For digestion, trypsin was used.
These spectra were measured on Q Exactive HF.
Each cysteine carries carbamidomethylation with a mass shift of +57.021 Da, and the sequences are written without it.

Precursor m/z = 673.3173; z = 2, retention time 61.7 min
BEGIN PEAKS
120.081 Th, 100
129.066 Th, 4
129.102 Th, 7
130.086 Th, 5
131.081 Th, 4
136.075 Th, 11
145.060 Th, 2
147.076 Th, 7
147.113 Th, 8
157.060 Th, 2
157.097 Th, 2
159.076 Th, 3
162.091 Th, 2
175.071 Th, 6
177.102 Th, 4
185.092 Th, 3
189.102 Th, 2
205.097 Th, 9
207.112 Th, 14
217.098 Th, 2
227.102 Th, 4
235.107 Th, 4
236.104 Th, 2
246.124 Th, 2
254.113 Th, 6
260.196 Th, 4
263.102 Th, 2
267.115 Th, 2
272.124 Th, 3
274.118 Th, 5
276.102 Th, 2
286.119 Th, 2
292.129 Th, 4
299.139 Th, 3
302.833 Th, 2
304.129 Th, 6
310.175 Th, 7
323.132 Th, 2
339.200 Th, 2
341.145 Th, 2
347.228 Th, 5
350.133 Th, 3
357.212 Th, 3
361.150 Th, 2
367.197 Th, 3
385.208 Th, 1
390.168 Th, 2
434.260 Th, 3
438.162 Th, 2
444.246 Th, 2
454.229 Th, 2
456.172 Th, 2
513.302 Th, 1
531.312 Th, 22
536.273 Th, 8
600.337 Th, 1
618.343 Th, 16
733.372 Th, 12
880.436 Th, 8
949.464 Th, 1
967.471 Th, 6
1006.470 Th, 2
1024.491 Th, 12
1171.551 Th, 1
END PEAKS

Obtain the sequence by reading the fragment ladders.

The precursor m/z of 673.3173 at charge 2+ translates to a neutral mass of 1344.620 Da.

y ladder from the C-terminus, baseline water + proton = 19.018:
y1 147.113: +128.095 = K
y2 260.196: +113.083 = L/I
y3 347.228: +87.032 = S
y4 434.260: +87.032 = S
y5 531.312: +97.052 = P
y6 618.343: +87.031 = S
y7 733.372: +115.029 = D
y8 880.436: +147.064 = F
y9 967.471: +87.035 = S
y10 1024.491: +57.020 = G
y11 1171.551: +147.060 = F
Last y ion to whole peptide (MH+): 174.08 = possibly S + S

Partial sequence: <174.08>FGSFDSPSSLK. Leu and Ile weigh the same, so both are written L.

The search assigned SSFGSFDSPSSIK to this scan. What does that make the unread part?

SS weighs 174.064, for the gap of 174.08.
Peptide mass: 1344.620 Da (calculated).

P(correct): 0.99
Fragment ions:
- imm(F), 120.081
- y1-18, 129.102
- y1-17, 130.086
- int. GS, 145.060
- a2, 147.076
- y1, 147.113
- b2-18, 157.060
- int. SP-28, 157.097
- b2, 175.071
- int. FG-28, 177.102
- int. SP, 185.092
- int. FG, 205.097
- int. SF-28, 207.112
- int. SF-18, 217.098
- int. SF, 235.107
- int. SPS-18, 254.113
- y2, 260.196
- int. FD, 263.102
- int. SPS, 272.124
- int. SFG-18, 274.118
- int. SFG, 292.129
- b3-18, 304.129
- y3, 347.228
- int. SFD, 350.133
- b4-18, 361.150
- int. PSSI, 385.208
- y4, 434.260
- y5-18, 513.302
- y5, 531.312
- y6-18, 600.337
- y6, 618.343
- y7, 733.372
- y8, 880.436
- y9-18, 949.464
- y9, 967.471
- y10, 1024.491
- y11, 1171.551